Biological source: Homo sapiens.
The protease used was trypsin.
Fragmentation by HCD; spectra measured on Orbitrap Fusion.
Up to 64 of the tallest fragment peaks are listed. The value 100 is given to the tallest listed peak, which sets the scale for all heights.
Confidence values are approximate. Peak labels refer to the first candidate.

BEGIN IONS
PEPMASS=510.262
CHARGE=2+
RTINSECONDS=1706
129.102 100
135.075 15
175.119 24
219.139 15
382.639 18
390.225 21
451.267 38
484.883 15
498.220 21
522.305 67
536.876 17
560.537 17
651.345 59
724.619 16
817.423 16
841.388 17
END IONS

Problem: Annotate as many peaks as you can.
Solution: y1 175.119, y3 451.267, y4 522.305, y5 651.345, y6^2+ 390.225, b4 498.220

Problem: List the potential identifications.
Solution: [-17.0265]-QEKEAYIR
Assignment confidence: 99%

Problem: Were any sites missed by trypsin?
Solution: Yes: after K3 (1 in all).

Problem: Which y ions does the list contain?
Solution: y1, y3, y4, y5 and y6.